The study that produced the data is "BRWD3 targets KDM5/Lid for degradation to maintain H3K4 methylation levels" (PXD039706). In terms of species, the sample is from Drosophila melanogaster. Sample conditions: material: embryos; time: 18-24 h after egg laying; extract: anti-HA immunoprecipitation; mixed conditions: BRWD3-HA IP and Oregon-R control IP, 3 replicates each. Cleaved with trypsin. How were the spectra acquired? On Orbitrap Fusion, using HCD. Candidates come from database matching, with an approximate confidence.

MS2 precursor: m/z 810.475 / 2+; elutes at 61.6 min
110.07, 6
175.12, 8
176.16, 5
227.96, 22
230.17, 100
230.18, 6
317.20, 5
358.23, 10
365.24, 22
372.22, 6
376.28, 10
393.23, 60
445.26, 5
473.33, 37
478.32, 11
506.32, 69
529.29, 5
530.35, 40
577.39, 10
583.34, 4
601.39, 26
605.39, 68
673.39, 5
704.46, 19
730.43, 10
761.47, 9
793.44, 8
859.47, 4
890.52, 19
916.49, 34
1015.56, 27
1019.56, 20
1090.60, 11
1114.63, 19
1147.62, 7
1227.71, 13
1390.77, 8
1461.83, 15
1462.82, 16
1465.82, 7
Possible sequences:
- [+229.1629]-YLVVGEEAGPK[+229.1629] (prob. 99%)
Modified residues: a TMT 6/10/11-plex tag on the N-terminus and a TMT 6/10/11-plex tag on K11
Elemental formula: C69[13C]8H124N14[15N]2O21
Monoisotopic mass: 1618.9336 Da
Intensity explained: 82%
Organism: Drosophila melanogaster
Precursor neutral mass: 1618.935 Da
Fragment assignments: 230.17 is whole tag, 365.24 is a1, 376.28 is y1, 393.23 is b1, 473.33 is y2, 478.32 is a2, 506.32 is b2, 530.35 is y3, 577.39 is a3, 601.39 is y4, 605.39 is b3, 704.46 is b4, 730.43 is y5, 761.47 is b5, 859.47 is y6, 890.52 is b6, 916.49 is y7, 1015.56 is y8, 1019.56 is b7, 1090.60 is b8, 1114.63 is y9, 1147.62 is b9, 1227.71 is y10